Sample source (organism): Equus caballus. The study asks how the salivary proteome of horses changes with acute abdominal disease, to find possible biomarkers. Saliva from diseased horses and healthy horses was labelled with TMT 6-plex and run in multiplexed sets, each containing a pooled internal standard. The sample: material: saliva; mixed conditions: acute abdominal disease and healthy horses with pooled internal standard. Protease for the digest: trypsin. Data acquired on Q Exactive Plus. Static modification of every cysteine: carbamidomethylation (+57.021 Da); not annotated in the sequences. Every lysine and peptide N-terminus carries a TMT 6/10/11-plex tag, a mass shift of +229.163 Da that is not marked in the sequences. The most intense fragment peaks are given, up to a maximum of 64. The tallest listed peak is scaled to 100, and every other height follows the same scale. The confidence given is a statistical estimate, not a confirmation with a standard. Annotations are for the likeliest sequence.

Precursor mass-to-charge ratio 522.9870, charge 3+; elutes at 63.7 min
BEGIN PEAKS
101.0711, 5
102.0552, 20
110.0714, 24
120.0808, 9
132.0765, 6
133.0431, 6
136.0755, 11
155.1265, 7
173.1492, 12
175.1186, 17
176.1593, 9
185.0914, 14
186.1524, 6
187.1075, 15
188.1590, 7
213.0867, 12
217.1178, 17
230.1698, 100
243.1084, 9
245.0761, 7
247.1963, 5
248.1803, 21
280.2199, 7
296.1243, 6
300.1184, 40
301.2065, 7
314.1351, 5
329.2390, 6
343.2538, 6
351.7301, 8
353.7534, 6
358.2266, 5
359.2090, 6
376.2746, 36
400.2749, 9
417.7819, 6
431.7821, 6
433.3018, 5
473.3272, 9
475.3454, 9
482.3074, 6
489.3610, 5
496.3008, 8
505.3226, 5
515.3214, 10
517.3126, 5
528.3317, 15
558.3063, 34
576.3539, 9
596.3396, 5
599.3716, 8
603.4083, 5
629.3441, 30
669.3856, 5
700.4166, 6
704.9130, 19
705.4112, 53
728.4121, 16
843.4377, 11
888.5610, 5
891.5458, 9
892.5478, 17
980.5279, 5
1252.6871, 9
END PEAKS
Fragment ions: 376.2746: y1 +K, 505.3226: y2 +E, 576.3539: y3 +A, 705.4112: y4 +E, 980.5279: y6 +FQ, 431.7821: b3++ +KFQ, 496.3008: b4++ +E, 596.3396: b6++ +AE, 517.3126: parent-NH3+++, 101.0711: immonium Q, 102.0552: immonium E, 120.0808: immonium F, 230.1698: cleaved tag
Potential peptides:
* KFQEAEK 0.95
Theoretical neutral mass: 1565.9386 Da; Precursor error: +0.4 ppm; Backbone bonds with an ion: 5 of 6; Neutral mass: 1565.939 Da; Peptide ends: one end was not made by the enzyme; Order not fixed by the main ion series: F2-Q3